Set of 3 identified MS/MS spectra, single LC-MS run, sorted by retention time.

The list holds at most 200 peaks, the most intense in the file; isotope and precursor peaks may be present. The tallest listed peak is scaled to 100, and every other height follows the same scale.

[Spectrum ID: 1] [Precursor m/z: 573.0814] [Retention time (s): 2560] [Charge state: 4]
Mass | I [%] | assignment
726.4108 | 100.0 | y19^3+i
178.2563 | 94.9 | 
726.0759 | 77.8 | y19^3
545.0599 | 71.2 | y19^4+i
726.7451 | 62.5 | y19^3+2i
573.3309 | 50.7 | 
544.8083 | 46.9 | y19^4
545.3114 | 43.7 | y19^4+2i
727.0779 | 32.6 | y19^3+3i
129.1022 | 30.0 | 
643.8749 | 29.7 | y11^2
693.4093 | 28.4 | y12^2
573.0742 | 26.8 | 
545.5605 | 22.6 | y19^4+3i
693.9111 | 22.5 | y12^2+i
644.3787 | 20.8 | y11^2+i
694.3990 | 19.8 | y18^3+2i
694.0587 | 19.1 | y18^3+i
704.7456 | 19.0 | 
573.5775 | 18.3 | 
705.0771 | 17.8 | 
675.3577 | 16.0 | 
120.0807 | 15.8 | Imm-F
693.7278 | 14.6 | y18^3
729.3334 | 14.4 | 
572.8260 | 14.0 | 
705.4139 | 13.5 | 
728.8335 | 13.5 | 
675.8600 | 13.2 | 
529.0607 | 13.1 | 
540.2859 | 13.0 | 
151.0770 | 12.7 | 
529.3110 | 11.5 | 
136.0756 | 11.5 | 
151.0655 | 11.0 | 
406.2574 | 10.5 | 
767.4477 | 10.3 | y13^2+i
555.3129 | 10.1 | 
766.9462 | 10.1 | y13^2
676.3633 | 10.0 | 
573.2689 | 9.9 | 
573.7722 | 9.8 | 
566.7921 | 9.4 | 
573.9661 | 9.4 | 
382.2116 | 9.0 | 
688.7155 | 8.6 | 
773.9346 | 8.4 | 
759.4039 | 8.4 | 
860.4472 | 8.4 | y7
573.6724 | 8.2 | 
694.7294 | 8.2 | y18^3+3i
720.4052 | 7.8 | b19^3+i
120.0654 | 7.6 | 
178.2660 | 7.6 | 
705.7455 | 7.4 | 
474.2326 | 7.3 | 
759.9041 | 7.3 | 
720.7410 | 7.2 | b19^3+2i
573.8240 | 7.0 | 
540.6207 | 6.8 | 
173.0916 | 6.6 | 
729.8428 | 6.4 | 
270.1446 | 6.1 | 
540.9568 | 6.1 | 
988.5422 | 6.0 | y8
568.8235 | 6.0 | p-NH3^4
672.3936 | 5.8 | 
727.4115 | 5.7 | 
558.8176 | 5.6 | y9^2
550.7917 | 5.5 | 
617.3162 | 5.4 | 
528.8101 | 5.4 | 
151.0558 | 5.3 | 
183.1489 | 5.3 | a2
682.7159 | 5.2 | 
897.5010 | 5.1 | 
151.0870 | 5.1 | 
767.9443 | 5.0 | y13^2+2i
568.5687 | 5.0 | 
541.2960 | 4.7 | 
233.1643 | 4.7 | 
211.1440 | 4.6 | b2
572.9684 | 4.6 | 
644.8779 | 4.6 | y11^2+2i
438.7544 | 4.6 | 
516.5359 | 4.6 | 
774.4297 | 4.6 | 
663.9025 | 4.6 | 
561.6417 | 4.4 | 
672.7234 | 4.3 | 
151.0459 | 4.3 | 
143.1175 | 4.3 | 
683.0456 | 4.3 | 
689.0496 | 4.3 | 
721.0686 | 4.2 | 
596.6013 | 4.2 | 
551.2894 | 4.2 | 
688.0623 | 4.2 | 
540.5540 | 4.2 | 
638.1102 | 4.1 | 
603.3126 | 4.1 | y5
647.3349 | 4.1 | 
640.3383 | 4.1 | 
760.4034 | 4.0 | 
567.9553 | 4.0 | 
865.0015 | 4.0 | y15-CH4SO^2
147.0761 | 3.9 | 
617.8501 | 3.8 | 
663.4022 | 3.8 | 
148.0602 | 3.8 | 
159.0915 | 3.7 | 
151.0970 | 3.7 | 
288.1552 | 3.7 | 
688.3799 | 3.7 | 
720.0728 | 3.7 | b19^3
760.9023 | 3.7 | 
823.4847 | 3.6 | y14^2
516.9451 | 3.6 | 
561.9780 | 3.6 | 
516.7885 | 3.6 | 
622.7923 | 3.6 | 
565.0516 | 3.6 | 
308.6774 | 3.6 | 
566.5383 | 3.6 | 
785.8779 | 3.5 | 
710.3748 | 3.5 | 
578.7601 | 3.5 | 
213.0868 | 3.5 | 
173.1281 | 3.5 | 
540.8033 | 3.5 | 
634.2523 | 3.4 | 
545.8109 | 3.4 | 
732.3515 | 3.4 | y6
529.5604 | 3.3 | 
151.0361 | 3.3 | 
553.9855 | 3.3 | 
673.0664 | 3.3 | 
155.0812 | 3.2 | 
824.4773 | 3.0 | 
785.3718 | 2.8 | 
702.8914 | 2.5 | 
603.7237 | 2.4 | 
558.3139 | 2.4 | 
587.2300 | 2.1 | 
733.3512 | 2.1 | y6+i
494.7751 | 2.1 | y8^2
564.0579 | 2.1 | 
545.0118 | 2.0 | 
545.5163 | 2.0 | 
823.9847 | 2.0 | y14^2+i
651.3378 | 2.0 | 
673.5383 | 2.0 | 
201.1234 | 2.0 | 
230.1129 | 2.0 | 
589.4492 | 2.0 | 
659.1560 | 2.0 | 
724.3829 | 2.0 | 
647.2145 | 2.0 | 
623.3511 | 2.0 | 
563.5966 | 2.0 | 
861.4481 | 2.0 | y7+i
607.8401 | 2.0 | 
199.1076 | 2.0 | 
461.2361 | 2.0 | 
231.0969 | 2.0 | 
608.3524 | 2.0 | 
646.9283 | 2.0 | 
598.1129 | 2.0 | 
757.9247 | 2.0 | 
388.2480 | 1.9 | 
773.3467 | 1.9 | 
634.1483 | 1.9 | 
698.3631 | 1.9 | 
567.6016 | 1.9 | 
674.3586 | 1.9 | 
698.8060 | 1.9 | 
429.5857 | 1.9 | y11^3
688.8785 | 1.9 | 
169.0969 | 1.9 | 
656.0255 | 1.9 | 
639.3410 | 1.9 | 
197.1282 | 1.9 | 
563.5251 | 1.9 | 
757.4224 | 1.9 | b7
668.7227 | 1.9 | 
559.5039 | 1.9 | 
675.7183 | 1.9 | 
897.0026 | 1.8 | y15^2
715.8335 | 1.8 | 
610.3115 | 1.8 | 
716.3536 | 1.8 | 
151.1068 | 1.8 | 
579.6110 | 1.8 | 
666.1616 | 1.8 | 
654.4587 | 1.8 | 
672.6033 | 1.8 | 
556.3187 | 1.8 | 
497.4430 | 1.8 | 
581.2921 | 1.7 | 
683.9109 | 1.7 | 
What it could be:
  IPGTKM[+15.9949]IFVGIKKKEERADL 99%
Explained intensity: 44%; Species: Homo sapiens; Observed mass: 2288.296 Da

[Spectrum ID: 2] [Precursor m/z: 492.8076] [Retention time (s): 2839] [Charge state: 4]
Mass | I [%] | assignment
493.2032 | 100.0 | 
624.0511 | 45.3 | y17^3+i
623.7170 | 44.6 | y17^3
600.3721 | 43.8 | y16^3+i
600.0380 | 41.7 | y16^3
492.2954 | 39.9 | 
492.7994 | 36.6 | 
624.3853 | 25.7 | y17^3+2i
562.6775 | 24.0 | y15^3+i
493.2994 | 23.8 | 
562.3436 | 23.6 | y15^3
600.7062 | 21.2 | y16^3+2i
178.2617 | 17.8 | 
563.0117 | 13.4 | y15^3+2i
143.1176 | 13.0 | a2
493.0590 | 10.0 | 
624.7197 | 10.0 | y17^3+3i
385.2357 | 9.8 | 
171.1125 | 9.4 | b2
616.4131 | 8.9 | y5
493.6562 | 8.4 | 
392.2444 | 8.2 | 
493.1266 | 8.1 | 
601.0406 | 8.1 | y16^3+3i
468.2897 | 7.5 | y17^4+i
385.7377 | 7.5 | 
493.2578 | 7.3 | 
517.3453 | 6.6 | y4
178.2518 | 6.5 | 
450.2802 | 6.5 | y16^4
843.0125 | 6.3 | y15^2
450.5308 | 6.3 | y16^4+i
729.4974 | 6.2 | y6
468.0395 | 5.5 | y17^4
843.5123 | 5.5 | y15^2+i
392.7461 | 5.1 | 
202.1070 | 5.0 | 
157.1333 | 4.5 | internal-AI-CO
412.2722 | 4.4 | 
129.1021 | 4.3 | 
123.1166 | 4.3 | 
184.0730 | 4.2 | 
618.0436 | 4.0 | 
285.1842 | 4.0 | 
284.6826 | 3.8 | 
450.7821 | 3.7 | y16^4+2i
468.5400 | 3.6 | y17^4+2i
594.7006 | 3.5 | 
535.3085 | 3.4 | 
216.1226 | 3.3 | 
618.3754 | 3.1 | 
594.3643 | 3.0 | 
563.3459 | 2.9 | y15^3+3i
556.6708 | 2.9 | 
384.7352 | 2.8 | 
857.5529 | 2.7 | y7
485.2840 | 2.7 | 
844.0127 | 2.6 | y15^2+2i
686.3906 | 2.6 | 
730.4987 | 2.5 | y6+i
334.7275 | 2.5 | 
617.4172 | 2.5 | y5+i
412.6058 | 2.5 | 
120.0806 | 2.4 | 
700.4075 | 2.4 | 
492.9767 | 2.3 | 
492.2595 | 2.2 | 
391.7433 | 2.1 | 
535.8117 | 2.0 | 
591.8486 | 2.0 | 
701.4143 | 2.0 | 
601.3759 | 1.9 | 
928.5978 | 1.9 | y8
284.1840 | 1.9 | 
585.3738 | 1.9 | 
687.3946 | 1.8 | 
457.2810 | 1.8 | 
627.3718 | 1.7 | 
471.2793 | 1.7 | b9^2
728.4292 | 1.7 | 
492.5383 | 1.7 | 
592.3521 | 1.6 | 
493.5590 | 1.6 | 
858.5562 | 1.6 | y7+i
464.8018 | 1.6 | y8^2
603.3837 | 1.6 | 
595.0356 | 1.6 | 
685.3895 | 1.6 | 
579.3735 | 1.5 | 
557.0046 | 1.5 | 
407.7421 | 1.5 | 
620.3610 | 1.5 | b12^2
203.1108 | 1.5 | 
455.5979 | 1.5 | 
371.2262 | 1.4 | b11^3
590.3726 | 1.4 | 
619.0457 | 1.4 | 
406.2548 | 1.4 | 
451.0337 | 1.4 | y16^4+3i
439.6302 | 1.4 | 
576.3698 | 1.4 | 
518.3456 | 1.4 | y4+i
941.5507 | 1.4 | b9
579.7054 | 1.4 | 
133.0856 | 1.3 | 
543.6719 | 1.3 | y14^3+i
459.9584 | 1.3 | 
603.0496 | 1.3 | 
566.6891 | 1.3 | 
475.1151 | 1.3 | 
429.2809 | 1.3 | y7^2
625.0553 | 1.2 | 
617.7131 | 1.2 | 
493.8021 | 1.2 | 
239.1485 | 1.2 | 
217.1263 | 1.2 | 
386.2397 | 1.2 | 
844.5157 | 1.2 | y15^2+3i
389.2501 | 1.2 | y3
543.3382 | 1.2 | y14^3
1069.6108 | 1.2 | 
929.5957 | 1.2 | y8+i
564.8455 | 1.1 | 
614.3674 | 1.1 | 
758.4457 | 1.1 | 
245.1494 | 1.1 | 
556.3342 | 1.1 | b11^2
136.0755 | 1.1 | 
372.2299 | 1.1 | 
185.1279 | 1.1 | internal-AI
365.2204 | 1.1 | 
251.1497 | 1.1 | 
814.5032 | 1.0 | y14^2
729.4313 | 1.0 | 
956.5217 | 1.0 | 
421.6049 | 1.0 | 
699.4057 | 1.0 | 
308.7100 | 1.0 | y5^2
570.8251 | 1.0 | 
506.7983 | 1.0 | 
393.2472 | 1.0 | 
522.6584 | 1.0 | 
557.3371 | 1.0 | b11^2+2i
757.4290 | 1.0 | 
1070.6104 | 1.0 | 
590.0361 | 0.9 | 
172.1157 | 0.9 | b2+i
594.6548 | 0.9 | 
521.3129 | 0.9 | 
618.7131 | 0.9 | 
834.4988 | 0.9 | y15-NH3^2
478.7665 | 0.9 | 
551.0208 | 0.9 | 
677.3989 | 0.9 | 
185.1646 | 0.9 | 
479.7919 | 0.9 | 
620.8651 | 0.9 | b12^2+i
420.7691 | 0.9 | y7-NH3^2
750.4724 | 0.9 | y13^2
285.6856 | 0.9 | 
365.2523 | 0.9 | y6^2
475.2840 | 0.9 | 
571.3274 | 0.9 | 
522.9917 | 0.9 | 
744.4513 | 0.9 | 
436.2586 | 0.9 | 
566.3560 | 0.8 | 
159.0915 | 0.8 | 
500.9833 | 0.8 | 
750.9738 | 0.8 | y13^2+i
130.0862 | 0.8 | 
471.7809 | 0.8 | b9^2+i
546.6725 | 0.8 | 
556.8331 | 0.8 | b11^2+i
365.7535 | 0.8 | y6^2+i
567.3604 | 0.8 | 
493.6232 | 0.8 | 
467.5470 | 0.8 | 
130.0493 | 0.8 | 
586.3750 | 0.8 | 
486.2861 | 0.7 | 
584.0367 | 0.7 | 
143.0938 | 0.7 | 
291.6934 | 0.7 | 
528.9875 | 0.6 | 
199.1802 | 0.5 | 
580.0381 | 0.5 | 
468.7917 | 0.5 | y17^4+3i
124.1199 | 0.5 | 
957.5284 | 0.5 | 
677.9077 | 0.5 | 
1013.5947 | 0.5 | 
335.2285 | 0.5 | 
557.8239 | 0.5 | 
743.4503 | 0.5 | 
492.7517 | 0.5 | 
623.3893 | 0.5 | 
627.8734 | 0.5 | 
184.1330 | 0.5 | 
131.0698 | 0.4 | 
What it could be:
  VAIGQKRSTVAQLVKRLT 99%
Explained intensity: 48%; Species: Homo sapiens; Observed mass: 1967.201 Da

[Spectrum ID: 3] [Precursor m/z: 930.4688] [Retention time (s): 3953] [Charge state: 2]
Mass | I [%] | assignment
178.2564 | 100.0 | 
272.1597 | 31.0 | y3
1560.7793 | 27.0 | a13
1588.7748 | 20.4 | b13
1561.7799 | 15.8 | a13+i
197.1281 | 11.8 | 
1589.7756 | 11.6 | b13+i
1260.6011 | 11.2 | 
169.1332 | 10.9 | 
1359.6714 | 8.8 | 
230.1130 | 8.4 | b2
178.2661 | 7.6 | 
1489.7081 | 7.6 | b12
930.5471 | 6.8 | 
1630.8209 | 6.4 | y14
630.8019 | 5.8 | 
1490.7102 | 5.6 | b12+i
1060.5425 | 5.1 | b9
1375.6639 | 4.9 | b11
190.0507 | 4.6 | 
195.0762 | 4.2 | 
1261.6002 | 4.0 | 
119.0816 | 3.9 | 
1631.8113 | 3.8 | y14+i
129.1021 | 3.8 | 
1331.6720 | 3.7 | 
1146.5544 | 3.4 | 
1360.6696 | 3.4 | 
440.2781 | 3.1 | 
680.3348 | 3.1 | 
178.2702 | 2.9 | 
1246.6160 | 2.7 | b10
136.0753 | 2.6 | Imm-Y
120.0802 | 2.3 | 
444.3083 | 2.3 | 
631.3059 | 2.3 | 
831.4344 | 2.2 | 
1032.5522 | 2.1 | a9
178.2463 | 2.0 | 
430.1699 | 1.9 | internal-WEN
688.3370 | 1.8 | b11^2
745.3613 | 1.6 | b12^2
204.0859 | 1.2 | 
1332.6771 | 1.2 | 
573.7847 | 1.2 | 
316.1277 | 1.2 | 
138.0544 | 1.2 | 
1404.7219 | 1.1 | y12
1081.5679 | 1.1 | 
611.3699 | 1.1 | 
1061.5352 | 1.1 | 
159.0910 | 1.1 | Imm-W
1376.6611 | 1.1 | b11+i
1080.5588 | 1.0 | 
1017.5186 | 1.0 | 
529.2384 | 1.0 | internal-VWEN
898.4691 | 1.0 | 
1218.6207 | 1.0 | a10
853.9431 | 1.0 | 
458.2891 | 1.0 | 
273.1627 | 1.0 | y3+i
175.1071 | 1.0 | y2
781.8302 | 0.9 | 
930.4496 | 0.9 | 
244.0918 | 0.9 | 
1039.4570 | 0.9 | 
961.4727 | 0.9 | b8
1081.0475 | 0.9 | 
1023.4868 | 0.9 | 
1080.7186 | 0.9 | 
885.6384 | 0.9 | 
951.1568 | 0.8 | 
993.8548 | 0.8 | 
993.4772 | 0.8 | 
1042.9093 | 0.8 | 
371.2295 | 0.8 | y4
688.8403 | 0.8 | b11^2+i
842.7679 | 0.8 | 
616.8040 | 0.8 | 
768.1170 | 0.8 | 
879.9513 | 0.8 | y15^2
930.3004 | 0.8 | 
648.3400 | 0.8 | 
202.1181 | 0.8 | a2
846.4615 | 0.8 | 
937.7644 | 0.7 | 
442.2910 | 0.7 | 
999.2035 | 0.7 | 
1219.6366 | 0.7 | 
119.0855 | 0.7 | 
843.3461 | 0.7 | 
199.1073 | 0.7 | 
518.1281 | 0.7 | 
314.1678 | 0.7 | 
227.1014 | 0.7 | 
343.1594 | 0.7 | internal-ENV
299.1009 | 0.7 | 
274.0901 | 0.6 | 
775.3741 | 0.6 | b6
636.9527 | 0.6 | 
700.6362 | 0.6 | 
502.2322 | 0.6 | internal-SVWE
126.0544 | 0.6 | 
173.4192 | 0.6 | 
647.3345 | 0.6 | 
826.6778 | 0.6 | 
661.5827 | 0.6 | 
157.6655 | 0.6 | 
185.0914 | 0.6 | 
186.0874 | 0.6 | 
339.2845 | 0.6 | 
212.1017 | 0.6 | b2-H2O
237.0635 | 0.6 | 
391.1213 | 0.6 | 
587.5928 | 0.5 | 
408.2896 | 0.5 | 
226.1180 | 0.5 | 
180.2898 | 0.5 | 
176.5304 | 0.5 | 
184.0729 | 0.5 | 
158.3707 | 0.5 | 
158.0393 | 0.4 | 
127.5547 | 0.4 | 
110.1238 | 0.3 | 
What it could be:
  TQPEYRVSVWENVPVG 90%
Explained intensity: 40%; Species: Homo sapiens; Observed mass: 1858.923 Da

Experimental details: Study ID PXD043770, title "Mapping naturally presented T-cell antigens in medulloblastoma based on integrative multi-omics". Sample origin: Homo sapiens. Experimental condition: material: brain tumor tissue; clinical group: medulloblastoma; extract: HLA class II immunoprecipitation (Tü39 and L243). No protease step here; the peptides were measured undigested. Spectra were acquired by HCD fragmentation; the instrument was Orbitrap Fusion Lumos.